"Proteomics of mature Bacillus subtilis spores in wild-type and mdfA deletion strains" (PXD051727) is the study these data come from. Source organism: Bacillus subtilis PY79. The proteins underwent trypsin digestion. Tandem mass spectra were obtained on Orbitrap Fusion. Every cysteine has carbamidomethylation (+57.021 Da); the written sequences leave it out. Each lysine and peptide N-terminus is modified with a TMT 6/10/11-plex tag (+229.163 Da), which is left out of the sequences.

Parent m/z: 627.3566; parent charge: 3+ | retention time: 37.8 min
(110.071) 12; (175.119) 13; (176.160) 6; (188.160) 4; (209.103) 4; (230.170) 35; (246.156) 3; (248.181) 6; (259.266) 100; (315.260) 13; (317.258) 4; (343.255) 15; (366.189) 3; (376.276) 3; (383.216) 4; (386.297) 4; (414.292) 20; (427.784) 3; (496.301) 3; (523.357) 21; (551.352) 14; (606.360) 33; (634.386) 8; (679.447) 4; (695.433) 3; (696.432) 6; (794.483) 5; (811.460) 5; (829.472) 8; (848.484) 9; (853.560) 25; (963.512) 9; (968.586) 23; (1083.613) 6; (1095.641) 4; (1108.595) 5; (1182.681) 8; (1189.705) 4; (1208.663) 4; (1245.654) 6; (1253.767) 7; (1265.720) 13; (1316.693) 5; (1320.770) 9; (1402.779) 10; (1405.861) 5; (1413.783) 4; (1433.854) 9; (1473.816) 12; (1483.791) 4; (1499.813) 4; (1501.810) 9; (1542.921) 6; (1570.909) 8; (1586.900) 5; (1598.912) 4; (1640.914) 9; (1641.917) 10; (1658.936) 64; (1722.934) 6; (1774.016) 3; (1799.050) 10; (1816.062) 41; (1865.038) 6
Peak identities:
y1 +R: 175.119
y2 +A: 246.156
y3 +H: 383.216
y4 +L: 496.301
y5 +K: 853.560
y6 +D: 968.586
y7 +D: 1083.613
y8 +V: 1182.681
b1 +L: 343.255
b2 +A: 414.292
b3 +H: 551.352
y3-NH3: 366.189
y9-CH4SO: 1265.720
y10-CH4SO: 1402.779
y11-CH4SO: 1473.816
b4-CH4SO: 634.386
b6-CH4SO: 848.484
b7-CH4SO: 963.512
b8-CH4SO: 1320.770
b9-CH4SO: 1433.854
b10-CH4SO: 1570.909
a1: 315.260
a2: 386.297
a3: 523.357
internal KLHA: 679.447
Imm-H: 110.071
tag ion: 230.170
Best hit: LAHM[Oxidation]VDDKLHAR, 99%
PTMs: oxidation on M4
Precursor mass error: -1.3 ppm
Intensity explained: 43%
Cleavages seen: 11 of 11
Source protein: DNA-directed RNA polymerase subunit beta (rpoB, P37870)
Residues: 1040-1051
Precursor neutral mass: 1879.048 Da
Order not shown by the fragments: none